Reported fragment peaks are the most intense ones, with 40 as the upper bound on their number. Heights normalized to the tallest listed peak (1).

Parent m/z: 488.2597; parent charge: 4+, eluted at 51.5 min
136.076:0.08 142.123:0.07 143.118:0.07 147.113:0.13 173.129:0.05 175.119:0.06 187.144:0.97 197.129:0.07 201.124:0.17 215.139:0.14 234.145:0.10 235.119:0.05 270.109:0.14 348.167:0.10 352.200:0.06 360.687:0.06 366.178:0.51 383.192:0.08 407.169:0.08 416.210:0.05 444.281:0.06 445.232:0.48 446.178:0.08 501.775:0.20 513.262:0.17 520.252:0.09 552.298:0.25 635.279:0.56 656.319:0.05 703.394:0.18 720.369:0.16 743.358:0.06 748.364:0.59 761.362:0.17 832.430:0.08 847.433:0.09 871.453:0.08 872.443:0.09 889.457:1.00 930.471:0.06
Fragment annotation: 147.113 -> y1 | 234.145 -> y2 | 444.281 -> y4 | 703.394 -> y6 | 352.200 -> y6(2+) | 832.430 -> y7 | 889.457 -> y8 | 445.232 -> y8(2+) | 501.775 -> y9(2+) | 552.298 -> y10(2+) | 366.178 -> b3 | 520.252 -> b5 | 635.279 -> b6 | 748.364 -> b7 | 847.433 -> b8 | 871.453 -> y8-H2O | 348.167 -> b3-H2O | 930.471 -> b9-H2O | 201.124 -> a2 | 720.369 -> a7 | 187.144 -> int TI-CO | 197.129 -> int TI-H2O | 215.139 -> int TI | 235.119 -> int HP | 270.109 -> int PGD | 383.192 -> int PGDL | 407.169 -> int HPGD
ID: DIHPGDLVTIGECRPLSK
Probability: 99%
PTMs: none | Molecular formula: C84H140N24O27S | Calculated mass: 1949.0040 Da | Error: +2.9 ppm | Backbone bonds with an ion: 12 of 17 | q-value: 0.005 | Measured neutral mass: 1949.010 Da | Order taken from the database: D1-H3, P4-G5, C13-R14, P15-L16

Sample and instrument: Digest: trypsin. The spectra were recorded with HCD fragmentation.